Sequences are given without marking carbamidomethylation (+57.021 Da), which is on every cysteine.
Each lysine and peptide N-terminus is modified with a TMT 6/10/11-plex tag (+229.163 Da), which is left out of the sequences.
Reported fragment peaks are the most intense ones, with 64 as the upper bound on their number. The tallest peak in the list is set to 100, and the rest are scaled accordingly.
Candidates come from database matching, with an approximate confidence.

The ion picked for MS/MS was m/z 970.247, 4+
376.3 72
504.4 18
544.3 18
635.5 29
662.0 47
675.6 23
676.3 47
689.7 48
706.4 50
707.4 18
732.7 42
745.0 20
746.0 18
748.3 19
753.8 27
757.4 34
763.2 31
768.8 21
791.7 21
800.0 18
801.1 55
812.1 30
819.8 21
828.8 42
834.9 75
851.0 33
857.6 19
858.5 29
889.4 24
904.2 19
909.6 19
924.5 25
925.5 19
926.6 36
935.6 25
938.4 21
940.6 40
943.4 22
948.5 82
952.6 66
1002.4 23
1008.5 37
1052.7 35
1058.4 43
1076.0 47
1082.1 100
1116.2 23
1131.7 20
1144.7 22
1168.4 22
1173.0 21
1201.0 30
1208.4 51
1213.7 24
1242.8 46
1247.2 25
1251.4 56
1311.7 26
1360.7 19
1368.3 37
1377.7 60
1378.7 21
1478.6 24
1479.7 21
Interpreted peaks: 1082.1 is b27^3 | 376.3 is y1 | 1377.7 is y10 | 1251.4 is b20^2 | 801.1 is b19^3 | 1208.4 is y20^2 | 706.4 is y4 | 1076.0 is b17^2 | 1058.4 is y17^2 or b26^3 | 732.7 is b10^2 | 763.2 is b18^3 | 1201.0 is b19^2 | 635.5 is y3 | 924.5 is y6 | 1478.6 is y11 | 889.4 is y22^3 | 1213.7 is b8 | 1168.4 is b29^3 or y29-H2O^3 | 1479.7 is y11 M+1 | 1378.7 is y10 M+1 | 1173.0 is y19^2 | 1131.7 is y28^3 | 1360.7 is y10-NH3 | 857.6 is b5 | 707.4 is y4 M+1 | 504.4 is y2
Best hit: QQIEELENHLATQANNSHITPQDLSMAMQK
How sure: high
Runners-up: none found
Mods: only the fixed ones; Elemental formula: C158[13C]8H271N45[15N]2O55S2; Calculated monoisotopic mass: 3876.9504 Da; Share of listed intensity explained: 44%; Bond coverage: 14 of 29; Source protein: Nucleoporin p58/p45 (NUP58, Q9BVL2); Protein positions: 362-391; Stretches of unproven order: Q1-Q2, I3-E5, L6-N8, H9-L10, T12-S17, P21-L24, S25-M26

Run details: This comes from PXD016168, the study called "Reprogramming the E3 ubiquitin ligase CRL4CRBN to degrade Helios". The sample was obtained from Homo sapiens. The peptides come from proteins digested with trypsin. Instrument used: Orbitrap Fusion Lumos. Fragmentation used: CID. Low-resolution MS/MS; allow 0.5 m/z on fragment masses.